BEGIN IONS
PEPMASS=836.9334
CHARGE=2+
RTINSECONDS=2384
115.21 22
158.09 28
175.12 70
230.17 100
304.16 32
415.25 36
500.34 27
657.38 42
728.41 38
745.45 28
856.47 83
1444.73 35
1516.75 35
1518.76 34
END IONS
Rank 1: [+229.1629]-ANLEAQIAEAEER
Posterior probability: 99%
Mods: a TMT 6/10/11-plex tag on the N-terminus | Elemental formula: C67[13C]4H118N19[15N]O26 | Calculated mass: 1671.8631 Da | Error: -6.5 ppm | Bonds covered: 6 of 12 | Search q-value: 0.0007
What each peak is: 175.12 y_1, 304.16 y_2, 415.25 b_2, 657.38 b_4, 728.41 b_5, 856.47 b_6, 158.09 y_1-17, 500.34 a_3, 230.17 cleaved tag

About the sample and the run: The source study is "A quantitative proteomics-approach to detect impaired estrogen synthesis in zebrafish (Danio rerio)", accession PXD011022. The material is from Danio rerio. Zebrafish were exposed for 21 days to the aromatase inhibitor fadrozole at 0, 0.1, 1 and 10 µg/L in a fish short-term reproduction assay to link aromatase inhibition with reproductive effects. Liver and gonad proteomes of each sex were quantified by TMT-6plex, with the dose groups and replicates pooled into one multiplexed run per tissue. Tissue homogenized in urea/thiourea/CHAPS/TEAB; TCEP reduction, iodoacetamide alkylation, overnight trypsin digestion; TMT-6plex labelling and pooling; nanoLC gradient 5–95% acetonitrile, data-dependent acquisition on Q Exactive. Sample conditions: material: liver; time: 21 days exposure. The digestion used trypsin. The instrument used was Q Exactive.